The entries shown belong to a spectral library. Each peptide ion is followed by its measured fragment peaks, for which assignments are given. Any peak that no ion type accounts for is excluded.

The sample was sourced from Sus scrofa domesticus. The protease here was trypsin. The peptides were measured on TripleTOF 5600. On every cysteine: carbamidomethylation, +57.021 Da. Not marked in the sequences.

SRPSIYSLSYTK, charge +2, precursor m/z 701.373
  129.102|207 y1-H2O
  130.085|94 y1-NH3
  136.075|415 Imm-Y
  147.113|227 y1
  227.110|431 b2-NH3
  230.146|210 y2-H2O
  244.138|207 b2
  248.159|592 y2
  324.162|72 b3-NH3
  480.239|94 y4-H2O
  498.254|207 y4
  541.313|282 b5
  611.339|114 y5
  692.360|232 prec-H2O++
  704.375|275 b6
  763.409|210 a7
  791.406|609 b7
  861.428|325 y7
  876.491|551 a8
  904.487|438 b8
  963.524|352 a9
  973.509|599 b9-H2O
  991.519|999 b9
  1126.589|688 a10
  1154.579|832 b10
  1158.601|500 y10
  1237.609|94 b11-H2O
  1255.625|402 b11
Estimated confidence: confident

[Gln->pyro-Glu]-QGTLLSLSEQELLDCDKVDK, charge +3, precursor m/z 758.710
  183.112|65 int LS-H2O
  201.125|65 int LS
  217.082|49 int SE
  258.107|82 int EQ
  262.138|98 y2
  355.199|351 a4
  365.179|145 b4-H2O
  374.173|82 y6-NH3++
  383.191|322 b4
  489.301|98 y4
  496.278|129 b5
  604.321|82 y5
  764.359|209 y6
  789.871|243 y13++
  846.398|147 y14++
  879.383|252 y7
  881.421|171 y15-NH3++
  992.470|262 y8
  1105.568|165 y9
  1234.618|165 y10
  1345.627|131 y11-NH3
  1778.848|999 y15
  1891.935|148 y16
Estimated confidence: confident

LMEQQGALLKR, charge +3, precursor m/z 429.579
  104.053|18 Imm-M
  129.066|20 int GA
  175.119|49 y1
  217.137|469 a2
  233.094|35 int ME-CO
  240.098|108 int EQ-H2O
  245.131|181 b2
  257.124|26 int QQ
  258.109|65 int EQ
  261.091|42 int ME
  300.715|15 y5++
  303.213|85 y2
  374.174|27 b3
  389.147|39 int MEQ
  416.298|135 y3
  502.231|15 b4
  529.381|160 y4
  578.812|31 y10-NH3++
  600.419|80 y5
  657.439|415 y6
  758.350|18 b7
  768.471|78 y7-NH3
  785.500|49 y7
  896.537|116 y8-NH3
  913.558|110 y8
  1024.590|340 y9-H2O
  1042.601|927 y9
  1173.643|616 y10
  1286.729|999 prec
Estimated confidence: confident